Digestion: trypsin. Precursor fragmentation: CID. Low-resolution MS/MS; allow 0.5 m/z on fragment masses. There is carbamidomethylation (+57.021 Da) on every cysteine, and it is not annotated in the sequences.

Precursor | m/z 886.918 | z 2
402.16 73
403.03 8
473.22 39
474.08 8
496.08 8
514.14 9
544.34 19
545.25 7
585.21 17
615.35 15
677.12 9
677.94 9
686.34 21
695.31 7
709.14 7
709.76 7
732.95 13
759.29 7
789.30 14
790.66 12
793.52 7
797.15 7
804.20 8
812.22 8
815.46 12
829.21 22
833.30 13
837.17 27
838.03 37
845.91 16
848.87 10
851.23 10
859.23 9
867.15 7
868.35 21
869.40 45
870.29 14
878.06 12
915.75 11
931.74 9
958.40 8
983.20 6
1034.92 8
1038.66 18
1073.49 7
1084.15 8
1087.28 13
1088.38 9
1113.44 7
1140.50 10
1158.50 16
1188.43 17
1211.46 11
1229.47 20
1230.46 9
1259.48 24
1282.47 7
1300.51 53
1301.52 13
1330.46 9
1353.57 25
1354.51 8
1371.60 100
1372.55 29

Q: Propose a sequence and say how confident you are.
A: ASAAAAAADEEEAAAAPSAK (firm)

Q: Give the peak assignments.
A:
ion	m/z
b16	1371.60
y4	402.16
b15	1300.51
y5	473.22
b16 iso1	1372.55
b16-H2O	1353.57
y13	1259.48
b10	829.21
y8	686.34
b14	1229.47
y6	544.34
y12	1188.43
b8	585.21
b13	1158.50
y7	615.35
b12	1087.28
b15 iso1	1301.52
precursor-H2O²⁺	878.06
y9	815.46
b14-H2O	1211.46
b13-H2O	1140.50
b14 iso1	1230.46
b7	514.14
y14	1330.46
b12 iso1	1088.38
y5 iso1	474.08
b16-H2O iso1	1354.51
b11	958.40
y4 iso1	403.03
y11	1073.49
b15-H2O	1282.47
y6 iso1	545.25

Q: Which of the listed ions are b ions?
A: b7, b8, b10, b11, b12, b13, b14, b15 and b16.

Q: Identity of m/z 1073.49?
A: Ion y11 is the peak at m/z 1073.49: the last 11 residues (EEEAAAAPSAK), charge 1+.